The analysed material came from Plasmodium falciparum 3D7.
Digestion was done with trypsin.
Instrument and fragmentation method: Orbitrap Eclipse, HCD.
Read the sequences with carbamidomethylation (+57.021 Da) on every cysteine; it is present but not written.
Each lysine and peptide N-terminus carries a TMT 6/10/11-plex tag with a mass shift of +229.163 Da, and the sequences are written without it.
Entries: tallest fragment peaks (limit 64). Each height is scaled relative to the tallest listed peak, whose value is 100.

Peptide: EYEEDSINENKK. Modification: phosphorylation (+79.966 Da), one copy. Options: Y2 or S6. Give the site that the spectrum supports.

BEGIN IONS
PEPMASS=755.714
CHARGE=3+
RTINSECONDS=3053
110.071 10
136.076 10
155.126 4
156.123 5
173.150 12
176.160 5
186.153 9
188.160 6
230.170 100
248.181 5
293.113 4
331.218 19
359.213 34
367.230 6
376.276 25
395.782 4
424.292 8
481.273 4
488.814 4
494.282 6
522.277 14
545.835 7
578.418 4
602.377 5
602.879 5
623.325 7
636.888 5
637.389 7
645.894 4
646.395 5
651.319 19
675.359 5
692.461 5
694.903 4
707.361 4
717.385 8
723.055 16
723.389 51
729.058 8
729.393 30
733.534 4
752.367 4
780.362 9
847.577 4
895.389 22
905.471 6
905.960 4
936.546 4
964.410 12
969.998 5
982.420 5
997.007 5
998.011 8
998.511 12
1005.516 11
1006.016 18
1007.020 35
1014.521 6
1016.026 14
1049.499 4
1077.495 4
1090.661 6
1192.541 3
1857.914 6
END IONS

The site is S6, and the peptide is written EYEEDS[+79.9663]INENKK. The evidence from b2 at 522.277, b3 at 651.319 and b5 at 895.389 fits S6 and not Y2.

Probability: 99%
Peak labels:
376.276: y1
733.534: y2
847.577: y3
424.292: y3(2+)
488.814: y4(2+)
1090.661: y5
545.835: y5(2+)
602.377: y6(2+)
359.213: b1
522.277: b2
651.319: b3
780.362: b4
895.389: b5
636.888: y7-H3PO4(2+)
964.410: b6-H3PO4
1077.495: b7-H3PO4
331.218: a1
494.282: a2
623.325: a3
752.367: a4
723.055: prec-H3PO4(3+)
136.076: Imm-Y
230.170: whole tag
602.879: y6(2+) M+1
637.389: y7-H3PO4(2+) M+1